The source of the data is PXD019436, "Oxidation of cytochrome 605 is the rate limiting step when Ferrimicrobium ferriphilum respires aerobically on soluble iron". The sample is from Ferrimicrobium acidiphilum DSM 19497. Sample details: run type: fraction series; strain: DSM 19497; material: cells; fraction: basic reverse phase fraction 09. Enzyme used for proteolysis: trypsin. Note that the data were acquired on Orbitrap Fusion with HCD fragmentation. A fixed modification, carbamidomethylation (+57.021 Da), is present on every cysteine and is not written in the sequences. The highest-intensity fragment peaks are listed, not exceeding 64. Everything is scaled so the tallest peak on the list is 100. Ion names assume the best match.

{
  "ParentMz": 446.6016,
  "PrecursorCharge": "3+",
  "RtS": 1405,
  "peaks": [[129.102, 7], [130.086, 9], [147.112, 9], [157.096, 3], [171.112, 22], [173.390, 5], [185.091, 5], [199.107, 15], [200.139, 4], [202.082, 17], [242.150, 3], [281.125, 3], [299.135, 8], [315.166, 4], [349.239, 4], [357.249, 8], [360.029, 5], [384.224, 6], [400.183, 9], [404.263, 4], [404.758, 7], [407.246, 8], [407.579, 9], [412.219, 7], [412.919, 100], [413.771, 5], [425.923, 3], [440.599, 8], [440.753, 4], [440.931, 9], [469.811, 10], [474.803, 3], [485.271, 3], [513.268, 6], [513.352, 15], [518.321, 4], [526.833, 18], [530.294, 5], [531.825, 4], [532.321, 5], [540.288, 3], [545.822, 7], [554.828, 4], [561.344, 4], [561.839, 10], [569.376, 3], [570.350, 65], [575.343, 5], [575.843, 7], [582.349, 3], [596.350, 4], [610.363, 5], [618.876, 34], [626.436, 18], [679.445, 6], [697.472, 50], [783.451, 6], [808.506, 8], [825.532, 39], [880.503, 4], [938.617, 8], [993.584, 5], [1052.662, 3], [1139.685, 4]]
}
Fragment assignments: [(147.112, "y1"), (357.249, "y3"), (513.352, "y4"), (626.436, "y5"), (697.472, "y6"), (349.239, "y6++"), (825.532, "y7"), (938.617, "y8"), (469.811, "y8++"), (1052.662, "y9"), (526.833, "y9++"), (1139.685, "y10"), (570.350, "y10++"), (618.876, "y11++"), (412.919, "y11+++"), (199.107, "b2"), (400.183, "b4"), (513.268, "b5"), (596.350, "b11++"), (129.102, "y1-H2O"), (130.086, "y1-NH3"), (808.506, "y7-NH3"), (404.758, "y7-NH3++"), (518.321, "y9-NH3++"), (561.344, "y10-H2O++"), (561.839, "y10-NH3++"), (610.363, "y11-NH3++"), (171.112, "a2"), (485.271, "a5"), (440.599, "p-H2O+++"), (440.931, "p-NH3+++"), (157.096, "internal PS-CO"), (185.091, "internal PS"), (202.082, "internal SN"), (242.150, "internal IQ"), (281.125, "internal PSN-H2O"), (299.135, "internal PSN"), (315.166, "internal SNI"), (412.219, "internal PSNI")]
Sequence: TPSNIQAIRPLK [confident, 99%]
Calculated mass: 1336.7827 Da
Intensity explained: 82%
Bond coverage: 10 of 11
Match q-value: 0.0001
From protein: Cell shape-determining protein MreB (mreB1, A0A0D8FY42)
Measured neutral mass: 1336.783 Da
Stretches of unproven order: P10-L11